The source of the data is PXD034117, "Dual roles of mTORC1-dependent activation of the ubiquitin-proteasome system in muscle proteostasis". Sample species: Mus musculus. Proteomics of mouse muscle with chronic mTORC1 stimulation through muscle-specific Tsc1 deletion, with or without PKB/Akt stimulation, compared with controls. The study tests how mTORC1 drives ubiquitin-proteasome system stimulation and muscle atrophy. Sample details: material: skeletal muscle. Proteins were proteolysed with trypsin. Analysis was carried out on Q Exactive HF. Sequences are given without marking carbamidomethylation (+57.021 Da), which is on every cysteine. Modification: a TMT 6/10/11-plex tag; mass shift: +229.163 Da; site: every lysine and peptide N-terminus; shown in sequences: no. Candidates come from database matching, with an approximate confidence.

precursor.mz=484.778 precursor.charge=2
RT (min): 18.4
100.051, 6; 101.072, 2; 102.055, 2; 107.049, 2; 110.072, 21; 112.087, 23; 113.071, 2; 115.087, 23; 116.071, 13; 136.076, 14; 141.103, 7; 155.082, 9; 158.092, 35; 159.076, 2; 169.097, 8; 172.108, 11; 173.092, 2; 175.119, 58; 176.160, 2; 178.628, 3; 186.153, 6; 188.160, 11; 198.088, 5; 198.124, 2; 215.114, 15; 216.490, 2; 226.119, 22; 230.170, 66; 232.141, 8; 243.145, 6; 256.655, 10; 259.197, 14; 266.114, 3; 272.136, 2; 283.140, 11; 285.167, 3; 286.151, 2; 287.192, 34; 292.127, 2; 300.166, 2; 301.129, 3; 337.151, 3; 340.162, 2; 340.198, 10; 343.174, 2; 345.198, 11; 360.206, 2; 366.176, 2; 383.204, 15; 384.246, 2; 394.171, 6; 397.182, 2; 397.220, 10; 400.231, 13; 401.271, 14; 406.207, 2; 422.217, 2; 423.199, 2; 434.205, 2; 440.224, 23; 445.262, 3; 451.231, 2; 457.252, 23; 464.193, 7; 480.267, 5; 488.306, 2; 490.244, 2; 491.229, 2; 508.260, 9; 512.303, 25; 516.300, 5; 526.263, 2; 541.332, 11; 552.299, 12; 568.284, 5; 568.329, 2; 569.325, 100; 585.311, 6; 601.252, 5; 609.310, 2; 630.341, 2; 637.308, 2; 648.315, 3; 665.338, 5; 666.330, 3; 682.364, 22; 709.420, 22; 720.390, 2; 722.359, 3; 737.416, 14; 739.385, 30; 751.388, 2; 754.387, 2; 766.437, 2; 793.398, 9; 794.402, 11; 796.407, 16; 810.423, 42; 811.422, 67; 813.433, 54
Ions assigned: 101.072 (immonium Q) | 112.087 (immonium R-NH3) | 158.092 (y1-NH3) | 175.119 (y1) | 215.114 (y2-NH3) | 226.119 (int. GPA) | 230.170 (intact tag) | 232.141 (y2) | 259.197 (a1) | 283.140 (int. PQG) | 285.167 (y3-H2O) | 286.151 (y3-NH3) | 287.192 (b1) | 383.204 (y4-NH3) | 384.246 (b2) | 400.231 (y4) | 440.224 (y5-NH3) | 451.231 (int. PQGPA) | 457.252 (y5) | 512.303 (b3) | 541.332 (a4) | 552.299 (b4-NH3) | 568.284 (y6-NH3) | 569.325 (b4) | 585.311 (y6) | 665.338 (y7-NH3) | 682.364 (y7) | 709.420 (a6) | 720.390 (b6-NH3) | 737.416 (b6)
Peptide: GPQGPAGR (confidence 99%)
Modifications: only the fixed ones
Calculated monoisotopic mass: 967.5402 Da
Backbone bonds with an ion: 6 of 7
Probable co-eluting peptide: DYTGGEHCER, charge 3, m/z 484.89; its peaks: 464.193 (y3) | 508.260 (b2) | 601.252 (y4) | 609.310 (b3) | 666.330 (b4)